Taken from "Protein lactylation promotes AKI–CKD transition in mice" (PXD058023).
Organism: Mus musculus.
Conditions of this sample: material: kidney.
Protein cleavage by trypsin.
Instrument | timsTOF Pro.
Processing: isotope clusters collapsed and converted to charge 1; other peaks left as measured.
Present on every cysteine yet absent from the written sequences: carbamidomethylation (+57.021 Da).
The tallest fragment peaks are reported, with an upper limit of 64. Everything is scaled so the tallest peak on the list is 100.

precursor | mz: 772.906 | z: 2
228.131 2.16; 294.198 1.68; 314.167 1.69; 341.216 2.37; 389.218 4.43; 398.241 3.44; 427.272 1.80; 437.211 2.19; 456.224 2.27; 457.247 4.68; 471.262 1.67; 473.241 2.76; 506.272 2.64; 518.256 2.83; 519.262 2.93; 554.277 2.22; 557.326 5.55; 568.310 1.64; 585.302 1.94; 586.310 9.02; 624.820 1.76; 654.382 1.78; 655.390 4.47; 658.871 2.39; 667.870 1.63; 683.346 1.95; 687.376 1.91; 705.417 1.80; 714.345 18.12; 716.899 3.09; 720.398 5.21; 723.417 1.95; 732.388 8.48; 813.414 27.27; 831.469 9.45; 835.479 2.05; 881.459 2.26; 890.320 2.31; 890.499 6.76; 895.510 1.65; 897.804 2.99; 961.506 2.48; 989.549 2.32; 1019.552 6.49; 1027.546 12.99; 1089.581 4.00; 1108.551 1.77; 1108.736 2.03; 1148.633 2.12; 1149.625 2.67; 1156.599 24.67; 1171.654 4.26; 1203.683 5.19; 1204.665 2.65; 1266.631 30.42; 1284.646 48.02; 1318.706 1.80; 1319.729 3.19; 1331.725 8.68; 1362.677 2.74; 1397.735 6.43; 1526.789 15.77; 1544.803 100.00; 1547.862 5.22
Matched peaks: 457.247 = y3, 585.302 = y4, 714.345 = y5, 813.414 = y6, 1027.546 = y7, 1156.599 = y8, 1284.646 = y9, 1397.735 = y10, 389.218 = b3, 518.256 = b4, 732.388 = b5, 831.469 = b6, 1266.631 = y9-H2O, 1544.803 = p
First choice: FLQEK(+86.04)VEQYFK (90%)
Calculated monoisotopic mass: 1543.7922 Da; Intensity explained: 64%; Bonds covered: 8 of 10; Protein match: Presequence protease, mitochondrial (Pitrm1, Q8K411); Location: 484-494; Precursor neutral mass: 1543.797 Da